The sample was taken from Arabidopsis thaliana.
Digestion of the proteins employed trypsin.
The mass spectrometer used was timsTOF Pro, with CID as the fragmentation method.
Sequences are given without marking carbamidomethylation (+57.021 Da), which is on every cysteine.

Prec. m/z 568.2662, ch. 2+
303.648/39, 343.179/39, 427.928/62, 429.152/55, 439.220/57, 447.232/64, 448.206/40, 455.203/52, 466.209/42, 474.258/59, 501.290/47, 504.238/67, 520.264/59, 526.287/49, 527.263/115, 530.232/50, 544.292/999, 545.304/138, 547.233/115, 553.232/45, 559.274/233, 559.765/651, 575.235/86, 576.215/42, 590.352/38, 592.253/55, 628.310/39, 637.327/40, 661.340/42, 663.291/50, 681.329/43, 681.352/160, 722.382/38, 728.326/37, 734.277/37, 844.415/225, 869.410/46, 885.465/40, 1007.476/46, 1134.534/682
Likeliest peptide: QYYHPSNAR
Conf.: 99%
Could also be: none
PTMs: none | Calculated monoisotopic mass: 1134.5207 Da | Mass error: -2.5 ppm | Explained intensity: 59% | Bond coverage: 5 of 8 | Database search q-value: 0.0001 | Precursor neutral mass: 1134.518 Da
Peak assignments: y3-NH3 (343.179); y4 (447.232); b3 (455.203); y8++ (504.238); y5-H2O (526.287); y5-NH3 (527.263); y5 (544.292); parent-H2O++ (559.274); parent-NH3++ (559.765); b4-NH3 (575.235); b4 (592.253); y6 (681.352); y7 (844.415); y8 (1007.476)